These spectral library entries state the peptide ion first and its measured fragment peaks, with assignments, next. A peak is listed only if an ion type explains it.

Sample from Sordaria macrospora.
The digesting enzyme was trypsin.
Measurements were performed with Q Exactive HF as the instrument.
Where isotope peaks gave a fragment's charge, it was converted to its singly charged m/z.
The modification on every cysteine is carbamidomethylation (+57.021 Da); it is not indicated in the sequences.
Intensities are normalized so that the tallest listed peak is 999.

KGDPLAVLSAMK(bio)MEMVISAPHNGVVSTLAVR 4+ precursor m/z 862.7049
1249.702 ... 999 y12
2011.051 ... 454 y19
1520.857 ... 412 y15
1407.771 ... 410 y14
1880.008 ... 355 y18
1750.965 ... 289 y17
1619.927 ... 275 y16
1083.588 ... 265 b11
681.394 ... 252 b7
1437.762 ... 187 b12
1152.651 ... 185 y11
2365.221 ... 175 y20
1015.591 ... 173 y10
952.546 ... 161 b10
582.325 ... 142 b6
1320.744 ... 137 y13
901.549 ... 135 y9
794.480 ... 129 b8
1861.991 ... 101 y18-H2O
745.458 ... 93 y7
881.513 ... 74 b9
261.091 ... 72 int ME
1697.839 ... 67 b14
646.389 ... 60 y6
486.220 ... 58 int MK(bio)
392.131 ... 58 int MEM
301.150 ... 56 b3
282.183 ... 50 int PLA
2567.299 ... 46 y22
1183.120 ... 43 y20++
1390.749 ... 42 y14-NH3
832.758 ... 41 y21+++
511.289 ... 39 b5
1503.827 ... 31 y15-NH3
491.199 ... 31 int MEMV
615.261 ... 31 int K(bio)ME
557.258 ... 30 int AMK(bio)
1232.668 ... 30 y12-NH3
644.290 ... 29 int SAMK(bio)
746.301 ... 26 int MK(bio)ME
360.159 ... 26 int EMV
934.534 ... 23 b10-H2O
1065.572 ... 22 b11-H2O
616.355 ... 21 y12-H2O++
844.522 ... 20 y8
381.250 ... 20 int PLAV
1419.743 ... 20 b12-H2O
617.257 ... 19 int MK(bio)M
Estimated confidence: 90%